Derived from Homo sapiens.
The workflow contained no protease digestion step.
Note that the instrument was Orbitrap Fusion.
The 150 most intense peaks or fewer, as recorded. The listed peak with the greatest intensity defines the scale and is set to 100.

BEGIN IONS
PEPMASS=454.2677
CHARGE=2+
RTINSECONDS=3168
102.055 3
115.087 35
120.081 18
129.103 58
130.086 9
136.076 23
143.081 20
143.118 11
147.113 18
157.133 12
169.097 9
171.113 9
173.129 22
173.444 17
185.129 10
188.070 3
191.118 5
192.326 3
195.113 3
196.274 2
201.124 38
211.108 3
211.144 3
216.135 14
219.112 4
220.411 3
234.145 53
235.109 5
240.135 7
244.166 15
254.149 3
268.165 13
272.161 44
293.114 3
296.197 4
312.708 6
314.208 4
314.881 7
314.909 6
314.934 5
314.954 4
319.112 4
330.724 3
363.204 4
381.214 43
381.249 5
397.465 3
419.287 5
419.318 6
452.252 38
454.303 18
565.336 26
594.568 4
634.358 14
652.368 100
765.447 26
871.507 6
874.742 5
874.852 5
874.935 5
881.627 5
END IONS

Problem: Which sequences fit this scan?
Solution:
  AAISLAFSK, 99%

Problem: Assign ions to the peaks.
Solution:
115.087: a2
120.081: imm. F
129.103: y1-H2O
130.086: y1-NH3
143.081: b2
147.113: y1
157.133: internal AI-CO
173.129: internal IS-CO
185.129: internal AI
191.118: internal AF-CO
201.124: internal IS
216.135: y2-H2O
219.112: internal AF
234.145: y2
235.109: internal FS
254.149: internal AIS-H2O
272.161: internal AIS
296.197: internal ISL-H2O
314.208: internal ISL
363.204: y3-H2O
381.214: y3
452.252: y4
565.336: y5
634.358: y6-H2O
652.368: y6
765.447: y7